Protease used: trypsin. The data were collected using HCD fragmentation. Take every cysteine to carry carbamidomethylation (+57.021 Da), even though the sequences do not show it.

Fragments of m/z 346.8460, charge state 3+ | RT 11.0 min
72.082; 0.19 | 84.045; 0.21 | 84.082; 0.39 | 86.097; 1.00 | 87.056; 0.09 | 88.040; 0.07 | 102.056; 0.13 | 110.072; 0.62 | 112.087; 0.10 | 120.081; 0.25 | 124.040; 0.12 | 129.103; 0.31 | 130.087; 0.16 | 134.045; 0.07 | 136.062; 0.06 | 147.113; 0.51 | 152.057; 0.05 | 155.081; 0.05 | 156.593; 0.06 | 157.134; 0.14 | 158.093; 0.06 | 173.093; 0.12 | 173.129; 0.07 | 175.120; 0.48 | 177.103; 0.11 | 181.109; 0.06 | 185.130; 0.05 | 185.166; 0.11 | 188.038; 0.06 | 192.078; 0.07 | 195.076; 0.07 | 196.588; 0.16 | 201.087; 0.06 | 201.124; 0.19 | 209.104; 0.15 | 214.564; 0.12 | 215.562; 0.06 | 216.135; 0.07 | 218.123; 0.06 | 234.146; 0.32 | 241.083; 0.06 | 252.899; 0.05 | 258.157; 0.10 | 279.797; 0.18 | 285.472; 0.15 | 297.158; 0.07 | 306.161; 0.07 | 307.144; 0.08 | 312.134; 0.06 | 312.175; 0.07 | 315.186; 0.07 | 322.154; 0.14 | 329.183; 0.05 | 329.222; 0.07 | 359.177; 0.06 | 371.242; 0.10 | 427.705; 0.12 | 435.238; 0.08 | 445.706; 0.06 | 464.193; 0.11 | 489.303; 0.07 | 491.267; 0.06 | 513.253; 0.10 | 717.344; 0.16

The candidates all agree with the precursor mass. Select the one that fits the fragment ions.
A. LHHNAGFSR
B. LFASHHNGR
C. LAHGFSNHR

Answer: C

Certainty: almost certain, 99%
Peak identities: 86.097 = imm L/I, 87.056 = imm N, 110.072 = imm H, 112.087 = imm R-17, 120.081 = imm F, 156.593 = y2^2+, 157.134 = a2, 158.093 = y1-17, 175.120 = y1, 185.130 = b2, 285.472 = y7^3+, 312.175 = y2, 322.154 = y5-17^2+, 359.177 = y6^2+, 427.705 = y7^2+, 513.253 = y4, 717.344 = y6